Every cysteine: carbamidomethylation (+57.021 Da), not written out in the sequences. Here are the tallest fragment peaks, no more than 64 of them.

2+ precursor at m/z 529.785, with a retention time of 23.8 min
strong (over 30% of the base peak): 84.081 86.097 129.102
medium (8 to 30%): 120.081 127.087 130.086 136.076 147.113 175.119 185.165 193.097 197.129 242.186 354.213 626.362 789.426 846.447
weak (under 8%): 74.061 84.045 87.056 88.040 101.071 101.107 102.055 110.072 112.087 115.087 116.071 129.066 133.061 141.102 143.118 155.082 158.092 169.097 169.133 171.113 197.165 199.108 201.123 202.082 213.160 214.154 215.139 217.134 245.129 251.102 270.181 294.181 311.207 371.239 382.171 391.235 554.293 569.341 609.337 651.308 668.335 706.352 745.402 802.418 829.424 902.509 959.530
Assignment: [Gln->pyro-Glu]-QLKSNNPFK [confident, 99%]
Calculated mass: 1057.5556 Da | Bonds covered: 5 of 8 | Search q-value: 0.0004 | Neutral mass: 1057.555 Da
Explained peaks:
m/z 147.113: y1
m/z 294.181: y2
m/z 391.235: y3
m/z 706.352: y6
m/z 554.293: b5
m/z 668.335: b6
m/z 129.102: y1-H2O
m/z 130.086: y1-NH3
m/z 651.308: b6-NH3
m/z 84.045: a1
m/z 197.129: a2
m/z 84.081: immonium K-NH3
m/z 86.097: immonium L/I
m/z 87.056: immonium N
m/z 101.071: immonium Q
m/z 101.107: immonium K
m/z 120.081: immonium F

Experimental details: Digestion enzyme: trypsin. Fragmentation was done with HCD.